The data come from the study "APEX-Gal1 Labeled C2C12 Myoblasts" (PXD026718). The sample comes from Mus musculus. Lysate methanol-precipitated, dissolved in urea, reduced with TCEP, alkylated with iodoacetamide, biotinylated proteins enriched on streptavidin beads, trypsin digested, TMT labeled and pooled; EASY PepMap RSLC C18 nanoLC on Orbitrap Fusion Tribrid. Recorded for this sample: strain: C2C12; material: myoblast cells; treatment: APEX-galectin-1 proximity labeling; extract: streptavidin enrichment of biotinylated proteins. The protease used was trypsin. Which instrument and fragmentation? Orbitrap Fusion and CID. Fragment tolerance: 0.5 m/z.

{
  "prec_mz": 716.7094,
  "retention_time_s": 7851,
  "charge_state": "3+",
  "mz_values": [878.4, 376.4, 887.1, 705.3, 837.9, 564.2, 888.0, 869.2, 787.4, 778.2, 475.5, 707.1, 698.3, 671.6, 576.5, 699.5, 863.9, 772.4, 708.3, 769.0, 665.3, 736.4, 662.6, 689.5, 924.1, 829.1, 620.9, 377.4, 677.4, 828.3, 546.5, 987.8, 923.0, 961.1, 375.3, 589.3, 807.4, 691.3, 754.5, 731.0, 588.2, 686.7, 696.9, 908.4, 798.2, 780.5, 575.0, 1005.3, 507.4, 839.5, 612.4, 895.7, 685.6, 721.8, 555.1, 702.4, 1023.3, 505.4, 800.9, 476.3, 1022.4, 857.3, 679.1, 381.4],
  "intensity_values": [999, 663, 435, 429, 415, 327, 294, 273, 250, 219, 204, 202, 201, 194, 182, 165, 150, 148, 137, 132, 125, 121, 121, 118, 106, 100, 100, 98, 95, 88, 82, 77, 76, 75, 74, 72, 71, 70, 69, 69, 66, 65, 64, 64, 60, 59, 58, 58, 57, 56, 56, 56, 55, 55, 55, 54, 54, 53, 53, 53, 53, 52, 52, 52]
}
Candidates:
1) K[+229.1629]DDPLTNLNTAFDVAER, 0.95
Molecular formula: C90[13C]4H151N24[15N]O32
Matched intensity: 37%
Bonds covered: 9 of 16
Source protein: Alpha-actinin-1 (Actn1, Q7TPR4)
Protein's organism: Mus musculus
Order not shown by the fragments: K1-D3, P4-L8, E16-R17
Fragment ions: 375.3 -> y_3, 564.2 -> b_8^2, 588.2 -> b_3, 589.3 -> y_5, 620.9 -> b_9^2, 671.6 -> b_10^2, 707.1 -> b_11^2, 736.4 -> y_6, 807.4 -> y_7, 829.1 -> b_13-H2O^2, 837.9 -> b_13^2, 878.4 -> b_14-H2O^2, 887.1 -> y_16-H2O^2 or b_14^2, 908.4 -> y_8, 923.0 -> b_15^2, 1022.4 -> y_9